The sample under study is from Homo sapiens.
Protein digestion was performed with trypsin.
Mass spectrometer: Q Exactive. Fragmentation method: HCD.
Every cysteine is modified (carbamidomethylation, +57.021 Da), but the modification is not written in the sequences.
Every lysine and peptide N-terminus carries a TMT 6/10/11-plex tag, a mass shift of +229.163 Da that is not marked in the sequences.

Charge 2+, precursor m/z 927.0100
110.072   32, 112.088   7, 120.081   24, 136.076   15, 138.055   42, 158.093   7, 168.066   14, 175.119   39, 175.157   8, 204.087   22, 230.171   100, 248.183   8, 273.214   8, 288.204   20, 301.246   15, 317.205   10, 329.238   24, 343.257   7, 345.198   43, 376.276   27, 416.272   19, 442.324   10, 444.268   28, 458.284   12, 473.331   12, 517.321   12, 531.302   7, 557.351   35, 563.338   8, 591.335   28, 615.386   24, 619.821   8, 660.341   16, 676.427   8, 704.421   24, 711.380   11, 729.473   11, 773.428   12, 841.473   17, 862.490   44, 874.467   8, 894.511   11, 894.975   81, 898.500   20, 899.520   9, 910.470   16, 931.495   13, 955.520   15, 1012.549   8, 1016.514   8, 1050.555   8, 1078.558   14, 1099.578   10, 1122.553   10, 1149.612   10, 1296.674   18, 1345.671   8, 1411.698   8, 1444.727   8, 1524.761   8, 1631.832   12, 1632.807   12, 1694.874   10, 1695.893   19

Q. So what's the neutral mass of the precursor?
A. 1852.005 Da, where the mass equals 2 times (m/z − 1.00728).

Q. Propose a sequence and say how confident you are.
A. VIDFHNPADVVEIR
Reliability: almost certain

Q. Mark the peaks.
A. tag ion (230.171), y1 (175.119), b3 (557.351), Imm-H (110.072), y5 (615.386), b4 (704.421), Imm-F (120.081), b1 (329.238), y8 (898.500), y2 (288.204), y11 (1296.674), b5 (841.473), b10-H2O 2+ (660.341), a1 (301.246), b6 (955.520), b2 (442.324), y10 (1149.612), b9 2+ (619.821), y9 (1012.549), y13 (1524.761), y12 (1411.698), a4 (676.427), Imm-R-NH3 (112.088), y1-NH3 (158.093)

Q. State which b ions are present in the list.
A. b1, b2, b3, b4, b5, b6 and b9.

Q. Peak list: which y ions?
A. y1, y2, y5, y8, y9, y10, y11, y12 and y13.